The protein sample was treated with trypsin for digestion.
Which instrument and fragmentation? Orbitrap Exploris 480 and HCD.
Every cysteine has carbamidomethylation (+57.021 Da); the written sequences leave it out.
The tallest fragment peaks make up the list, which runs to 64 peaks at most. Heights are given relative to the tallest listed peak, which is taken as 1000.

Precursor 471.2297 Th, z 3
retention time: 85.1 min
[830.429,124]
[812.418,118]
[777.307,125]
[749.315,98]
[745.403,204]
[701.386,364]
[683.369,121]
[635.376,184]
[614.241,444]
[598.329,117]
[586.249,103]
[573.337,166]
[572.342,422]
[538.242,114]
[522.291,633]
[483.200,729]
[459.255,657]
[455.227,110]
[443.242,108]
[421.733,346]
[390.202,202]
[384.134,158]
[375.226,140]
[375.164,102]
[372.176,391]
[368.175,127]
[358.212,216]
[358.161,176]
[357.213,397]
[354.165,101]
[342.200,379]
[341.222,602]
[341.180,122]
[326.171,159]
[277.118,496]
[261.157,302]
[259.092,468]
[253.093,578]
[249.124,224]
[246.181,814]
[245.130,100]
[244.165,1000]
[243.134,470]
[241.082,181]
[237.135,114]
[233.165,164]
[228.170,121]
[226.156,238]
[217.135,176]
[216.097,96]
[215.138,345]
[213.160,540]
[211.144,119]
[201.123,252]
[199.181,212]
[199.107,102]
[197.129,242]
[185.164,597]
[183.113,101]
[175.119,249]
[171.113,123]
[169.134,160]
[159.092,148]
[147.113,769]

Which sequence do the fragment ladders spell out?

The precursor sits at m/z 471.2297 with charge 3+, so the neutral mass is 1410.667 Da.

Starting from water plus a proton (19.018), the y series reads from the C-terminus:
y1 147.113: +128.095 = K
y2 246.181: +99.068 = V
y3 375.226: +129.045 = E
y4 522.291: +147.065 = F
y5 635.376: +113.085 = L/I
The whole peptide (MH+) lies 776.30 above the last y ion, matching a stretch that the mass alone does not identify

Starting from a proton (1.007), the b series reads from the N-terminus:
b ion 368.175: +367.168 = a stretch that the mass alone does not identify
b ion 483.200: +115.025 = D
b ion 614.241: +131.041 = M
b ion 777.307: +163.066 = Y

The steps fix {367.168}DMYLFEVK, where a mass stands for residues that they leave open. L = Leu or Ile.

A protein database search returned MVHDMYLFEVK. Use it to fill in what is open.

The gap of 367.168 is MVH, calculated 367.168.
The whole peptide comes to 1410.668 Da, against 1410.667 measured.

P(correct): 99%
Marked peaks:
- 147.113: y1
- 246.181: y2
- 375.226: y3
- 522.291: y4
- 635.376: y5
- 368.175: b3
- 483.200: b4
- 614.241: b5
- 777.307: b6
- 228.170: y2-H2O
- 357.213: y3-H2O
- 586.249: a5
- 749.315: a6
- 384.134: int. HDM
- 390.202: int. LFE